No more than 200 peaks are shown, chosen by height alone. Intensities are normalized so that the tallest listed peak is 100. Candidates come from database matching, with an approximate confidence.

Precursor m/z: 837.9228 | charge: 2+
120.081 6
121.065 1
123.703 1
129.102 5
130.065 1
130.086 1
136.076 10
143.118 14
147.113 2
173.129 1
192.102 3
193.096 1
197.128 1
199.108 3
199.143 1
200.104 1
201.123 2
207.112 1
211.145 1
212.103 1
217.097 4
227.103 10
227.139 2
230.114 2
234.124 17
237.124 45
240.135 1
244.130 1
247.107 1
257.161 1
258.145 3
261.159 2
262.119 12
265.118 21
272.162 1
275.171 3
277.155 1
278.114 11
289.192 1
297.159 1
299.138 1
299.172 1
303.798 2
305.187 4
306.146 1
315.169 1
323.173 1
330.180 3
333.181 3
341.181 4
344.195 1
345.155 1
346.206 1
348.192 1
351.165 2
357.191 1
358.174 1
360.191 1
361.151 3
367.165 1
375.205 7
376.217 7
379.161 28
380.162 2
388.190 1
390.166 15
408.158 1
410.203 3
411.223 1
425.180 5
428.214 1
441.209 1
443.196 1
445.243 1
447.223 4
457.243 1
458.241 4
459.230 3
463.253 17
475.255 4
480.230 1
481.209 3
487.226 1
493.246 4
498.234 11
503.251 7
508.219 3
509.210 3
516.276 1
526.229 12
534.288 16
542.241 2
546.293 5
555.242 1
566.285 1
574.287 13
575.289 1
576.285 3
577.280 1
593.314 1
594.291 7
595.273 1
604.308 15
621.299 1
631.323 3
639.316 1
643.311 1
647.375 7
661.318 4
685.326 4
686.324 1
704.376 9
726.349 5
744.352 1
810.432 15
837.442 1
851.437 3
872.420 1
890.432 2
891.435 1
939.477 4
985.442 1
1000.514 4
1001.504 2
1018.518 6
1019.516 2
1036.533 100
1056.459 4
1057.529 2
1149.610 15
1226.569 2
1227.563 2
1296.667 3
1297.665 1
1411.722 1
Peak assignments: 147.113 y1, 275.171 y2, 376.217 y3, 463.253 y4, 534.288 y5, 647.375 y6, 810.432 y7, 939.477 y8, 1036.533 y9, 1149.610 y10, 1296.667 y11, 265.118 b2, 379.161 b3, 526.229 b4, 639.316 b5, 129.102 y1-H2O, 130.086 y1-NH3, 257.161 y2-H2O, 258.145 y2-NH3, 445.243 y4-H2O, 516.276 y5-H2O, 1018.518 y9-H2O, 247.107 b2-H2O, 361.151 b3-H2O, 508.219 b4-H2O, 509.210 b4-NH3, 621.299 b5-H2O, 237.124 a2, 351.165 a3, 498.234 a4, 199.108 int. PE-CO, 211.145 int. LP, 212.103 int. TQ-H2O, 227.103 int. PE, 230.114 int. TQ, 234.124 int. NF-CO, 261.159 int. FL, 262.119 int. NF, 272.162 int. LAS, 277.155 int. YL, 278.114 int. YN, 348.192 int. YLA, 375.205 int. NFL, 390.166 int. PEY, 425.180 int. YNF, 503.251 int. LPEY, 574.287 int. PEYLA, 661.318 int. PEYLAS, 120.081 immonium F, 136.076 immonium Y, 380.162 b3 isotope, 575.289 int. PEYLA isotope, 1019.516 y9-H2O isotope, 1297.665 y11 isotope
Plausible peptides:
1. TYNFLPEYLASTQK	99%
Elemental formula: C78H115N17O24
Intensity explained: 72%
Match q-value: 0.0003
Protein: Leukocyte elastase inhibitor A (Serpinb1a, Q9D154)

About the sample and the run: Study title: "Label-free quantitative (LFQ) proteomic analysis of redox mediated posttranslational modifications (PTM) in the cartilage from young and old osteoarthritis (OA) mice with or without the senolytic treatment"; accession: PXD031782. The sample comes from Mus musculus. Sample conditions: strain: C57BL/6; material: knee joint cartilage; health: osteoarthritis (anterior cruciate ligament transection). Cleaved with trypsin. Spectrometer: Q Exactive HF.